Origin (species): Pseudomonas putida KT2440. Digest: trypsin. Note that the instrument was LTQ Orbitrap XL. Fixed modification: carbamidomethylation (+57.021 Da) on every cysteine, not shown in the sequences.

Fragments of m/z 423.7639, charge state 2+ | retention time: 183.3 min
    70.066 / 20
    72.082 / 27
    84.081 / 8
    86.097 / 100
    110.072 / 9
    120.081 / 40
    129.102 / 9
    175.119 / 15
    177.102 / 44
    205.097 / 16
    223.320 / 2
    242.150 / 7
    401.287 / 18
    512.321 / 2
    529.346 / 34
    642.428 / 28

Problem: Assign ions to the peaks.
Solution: y1 (175.119) | y3 (401.287) | y4 (529.346) | y5 (642.428) | b2 (205.097) | y4-NH3 (512.321) | a2 (177.102) | LQ internal (242.150) | imm. L/I (86.097) | imm. F (120.081)

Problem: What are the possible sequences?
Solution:
1. GFLQLLR, 0.99

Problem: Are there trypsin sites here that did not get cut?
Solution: Missed cleavages: none.

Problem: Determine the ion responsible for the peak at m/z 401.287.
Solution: What appears at m/z 401.287 is y3, namely the last 3 residues (LLR), charge 1+.

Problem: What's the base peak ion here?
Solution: At m/z 86.097: imm. L/I, corresponding to the immonium ion of leucine or isoleucine.